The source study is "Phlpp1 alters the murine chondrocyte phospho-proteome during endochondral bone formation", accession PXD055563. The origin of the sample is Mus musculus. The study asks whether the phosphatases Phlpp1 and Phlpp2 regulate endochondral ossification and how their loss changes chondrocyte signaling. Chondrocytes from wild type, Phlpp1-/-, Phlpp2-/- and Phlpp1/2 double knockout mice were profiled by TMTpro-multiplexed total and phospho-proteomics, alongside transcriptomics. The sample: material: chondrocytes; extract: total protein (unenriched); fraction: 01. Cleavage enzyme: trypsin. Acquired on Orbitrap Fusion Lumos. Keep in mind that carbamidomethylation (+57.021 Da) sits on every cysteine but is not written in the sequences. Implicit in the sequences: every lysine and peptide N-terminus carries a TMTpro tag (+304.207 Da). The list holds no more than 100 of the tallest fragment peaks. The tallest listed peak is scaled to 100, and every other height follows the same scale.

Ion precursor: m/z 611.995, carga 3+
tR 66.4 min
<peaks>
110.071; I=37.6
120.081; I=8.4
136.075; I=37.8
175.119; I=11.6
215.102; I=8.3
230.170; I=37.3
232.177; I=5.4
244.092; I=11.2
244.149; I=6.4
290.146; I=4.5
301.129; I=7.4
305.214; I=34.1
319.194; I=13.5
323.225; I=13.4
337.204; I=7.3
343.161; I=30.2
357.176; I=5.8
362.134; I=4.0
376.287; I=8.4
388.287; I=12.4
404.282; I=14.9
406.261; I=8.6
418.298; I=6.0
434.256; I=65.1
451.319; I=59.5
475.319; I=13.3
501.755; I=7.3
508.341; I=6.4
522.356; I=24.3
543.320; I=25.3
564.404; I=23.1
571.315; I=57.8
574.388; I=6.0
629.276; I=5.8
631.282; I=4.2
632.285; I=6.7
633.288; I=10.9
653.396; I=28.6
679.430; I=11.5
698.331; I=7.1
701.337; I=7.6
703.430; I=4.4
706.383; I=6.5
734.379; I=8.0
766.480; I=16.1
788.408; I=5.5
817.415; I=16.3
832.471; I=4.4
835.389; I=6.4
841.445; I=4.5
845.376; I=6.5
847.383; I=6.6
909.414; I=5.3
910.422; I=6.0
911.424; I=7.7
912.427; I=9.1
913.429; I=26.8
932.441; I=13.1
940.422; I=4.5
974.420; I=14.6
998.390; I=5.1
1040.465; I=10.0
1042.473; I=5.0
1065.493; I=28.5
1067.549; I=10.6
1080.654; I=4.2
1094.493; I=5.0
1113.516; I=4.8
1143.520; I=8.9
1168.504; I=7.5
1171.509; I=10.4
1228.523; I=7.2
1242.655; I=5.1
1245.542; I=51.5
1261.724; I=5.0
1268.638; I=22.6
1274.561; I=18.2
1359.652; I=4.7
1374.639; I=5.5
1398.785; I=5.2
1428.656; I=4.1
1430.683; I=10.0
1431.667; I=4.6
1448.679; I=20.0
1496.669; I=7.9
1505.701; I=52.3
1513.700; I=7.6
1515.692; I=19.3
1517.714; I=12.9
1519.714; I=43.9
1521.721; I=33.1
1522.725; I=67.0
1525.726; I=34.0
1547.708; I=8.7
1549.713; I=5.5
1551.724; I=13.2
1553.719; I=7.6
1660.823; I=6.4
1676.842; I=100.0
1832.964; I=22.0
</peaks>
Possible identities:
1) VAVEEVDEEGK plus a sodium ion in place of a proton (+21.982 Da), site not determined [0.40]
Explained peaks:
- cleaved tag, 305.21
- y3 2+, 319.19
- a1, 376.29
- b1, 404.28
- y1, 451.32
- b2, 475.32
- y6 2+, 501.76
- y2, 508.34
- b3, 574.39
- b4, 703.43
- y4, 788.41
- b5, 832.47
- y9, 1359.65
- y10, 1430.68